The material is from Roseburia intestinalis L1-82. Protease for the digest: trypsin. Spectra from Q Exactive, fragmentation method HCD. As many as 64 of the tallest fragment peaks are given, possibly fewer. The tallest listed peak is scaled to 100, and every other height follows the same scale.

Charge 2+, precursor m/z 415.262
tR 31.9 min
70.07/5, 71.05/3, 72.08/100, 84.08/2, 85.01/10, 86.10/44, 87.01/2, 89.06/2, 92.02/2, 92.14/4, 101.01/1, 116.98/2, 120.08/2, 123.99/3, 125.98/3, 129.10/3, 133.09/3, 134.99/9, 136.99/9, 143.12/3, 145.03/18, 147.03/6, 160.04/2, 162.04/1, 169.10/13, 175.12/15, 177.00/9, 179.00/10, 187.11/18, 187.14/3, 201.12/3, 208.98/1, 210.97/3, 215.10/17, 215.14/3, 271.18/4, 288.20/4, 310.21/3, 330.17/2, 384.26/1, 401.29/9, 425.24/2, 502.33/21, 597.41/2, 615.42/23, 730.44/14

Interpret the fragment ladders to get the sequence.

Converting the precursor at m/z 415.262 (2+) to neutral mass gives 828.509 Da.

Stepping through the y ions from the C-terminus, beginning from water plus a proton (19.018):
y1 175.12: +156.10 = R
y2 288.20: +113.08 = L/I
y3 401.29: +113.09 = L/I
y4 502.33: +101.04 = T
y5 615.42: +113.09 = L/I
y6 730.44: +115.02 = D
Subtract the last y ion from the whole peptide (MH+): 99.08 = V

The matched sequence, VDLTLIR, has a theoretical mass of 828.507 Da. The ladders do not distinguish L from I.

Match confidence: near certain, 99%
Ions assigned:
- immonium V, 72.08
- immonium L/I, 86.10
- y1, 175.12
- a2, 187.11
- internal LT-CO, 187.14
- b2, 215.10
- internal LT, 215.14
- y2-NH3, 271.18
- y2, 288.20
- internal DLT, 330.17
- y3-NH3, 384.26
- y3, 401.29
- y4, 502.33
- y5-H2O, 597.41
- y5, 615.42
- y6, 730.44